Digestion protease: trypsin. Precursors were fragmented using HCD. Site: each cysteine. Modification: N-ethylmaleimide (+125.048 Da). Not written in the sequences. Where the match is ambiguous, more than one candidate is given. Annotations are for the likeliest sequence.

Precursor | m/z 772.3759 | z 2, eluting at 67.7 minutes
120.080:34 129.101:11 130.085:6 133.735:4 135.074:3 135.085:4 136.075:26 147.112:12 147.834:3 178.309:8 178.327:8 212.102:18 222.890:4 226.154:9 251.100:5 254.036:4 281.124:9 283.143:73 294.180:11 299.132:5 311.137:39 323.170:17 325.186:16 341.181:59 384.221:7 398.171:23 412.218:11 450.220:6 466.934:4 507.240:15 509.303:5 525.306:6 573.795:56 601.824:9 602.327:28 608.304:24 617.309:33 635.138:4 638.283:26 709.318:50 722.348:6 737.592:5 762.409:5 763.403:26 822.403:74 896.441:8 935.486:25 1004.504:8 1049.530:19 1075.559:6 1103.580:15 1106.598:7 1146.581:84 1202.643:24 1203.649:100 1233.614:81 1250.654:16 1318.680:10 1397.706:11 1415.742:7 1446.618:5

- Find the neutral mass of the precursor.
  The expression (m/z − 1.00728) × 2 evaluates to 1542.737 Da.

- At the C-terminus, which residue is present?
  It is lysine (K).

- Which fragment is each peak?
  y1 = 147.11, y4 = 450.22, y5 = 507.24, y6 = 638.28, y7 = 709.32, y8 = 822.40, y9 = 935.49, y10 = 1049.53, y11 = 1146.58, y11++ = 573.80, y12 = 1233.61, y12++ = 617.31, b2 = 311.14, b3 = 398.17, b6 = 722.35, y1-H2O = 129.10, y1-NH3 = 130.09, y12-H2O++ = 608.30, a2 = 283.14, internal PN = 212.10, internal YS = 251.10, internal SPN-H2O = 281.12, internal SPN = 299.13, internal PNI = 325.19, internal SPNI = 412.22, imm F = 120.08, imm Y = 136.08

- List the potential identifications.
  FYSPNILAMGSSEK
Confidence: 0.99

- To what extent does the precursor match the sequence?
  From the calculated m/z, 772.3767, an error of -1.0 ppm follows.

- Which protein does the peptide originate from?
  Mitochondrial transcription factor 1 (Rt10032_c03g1370, A0A511KAE8, Rhodotorula toruloides), residues 204 to 217 (shared; other genes: 3).

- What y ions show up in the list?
  y1, y4, y5, y6, y7, y8, y9, y10, y11 and y12.

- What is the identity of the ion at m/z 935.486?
  m/z 935.486, ion y9, the last 9 residues (ILAMGSSEK), charge 1+.